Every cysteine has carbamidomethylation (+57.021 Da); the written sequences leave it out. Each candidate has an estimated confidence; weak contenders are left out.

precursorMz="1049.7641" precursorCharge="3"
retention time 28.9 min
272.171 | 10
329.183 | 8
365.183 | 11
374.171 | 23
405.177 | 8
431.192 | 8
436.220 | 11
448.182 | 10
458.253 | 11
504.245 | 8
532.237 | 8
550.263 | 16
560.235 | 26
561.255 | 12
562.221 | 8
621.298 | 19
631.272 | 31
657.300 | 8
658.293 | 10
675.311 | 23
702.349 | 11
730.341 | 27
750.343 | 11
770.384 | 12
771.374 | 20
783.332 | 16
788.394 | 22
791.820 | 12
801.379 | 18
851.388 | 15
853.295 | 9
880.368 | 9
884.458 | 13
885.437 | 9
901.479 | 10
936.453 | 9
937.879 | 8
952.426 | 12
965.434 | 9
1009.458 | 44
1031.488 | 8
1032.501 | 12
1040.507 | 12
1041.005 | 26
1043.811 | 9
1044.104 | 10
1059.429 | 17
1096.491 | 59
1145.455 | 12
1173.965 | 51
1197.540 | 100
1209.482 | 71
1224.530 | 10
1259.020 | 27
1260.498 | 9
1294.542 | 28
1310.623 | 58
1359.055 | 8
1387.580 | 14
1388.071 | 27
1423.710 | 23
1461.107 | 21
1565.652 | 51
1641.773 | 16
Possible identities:
- PEFGEAVAGGDGADDGHPEDCVFCAEWPR | 99%
Modified residues: only the fixed ones; Elemental formula: C134H187N37O48S2; Theoretical neutral mass: 3146.2771 Da; Intensity explained: 47%; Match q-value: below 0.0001; Source protein: Uncharacterized protein (MXAN_2098, Q1DAJ7); Position in protein: 2-30; Taxon: Myxococcus xanthus; Residues whose order the peaks leave open: P1-E2, G10-D11, G12-D14, G16-H17, P18-D20, C21-V22, F23-E26, P28-R29
Assignments:
mz,ion
272.171,y2
374.171,b3
405.177,FGEA internal
431.192,b4
458.253,y3
532.237,a5
560.235,b5
631.272,b6
702.349,a7
730.341,b7
783.332,y12^2+
791.820,b17^2+
801.379,b8
880.368,y14^2+
937.879,y15^2+
965.434,y7
1044.104,p-17^3+
1059.429,y18^2+
1145.455,y20^2+
1173.965,y21^2+
1209.482,y22^2+
1224.530,y9
1259.020,y23^2+
1294.542,y24^2+
1359.055,y25^2+
1387.580,y26^2+
1388.071,y26^2+ 13C
1461.107,y27^2+
1565.652,y12

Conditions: Sample origin: Myxococcus xanthus DK 1622. Sample conditions: strain: DK1622 background; material: cells. Enzymatic digestion was performed using trypsin. MS/MS on Orbitrap Exploris 480, fragmentation by HCD.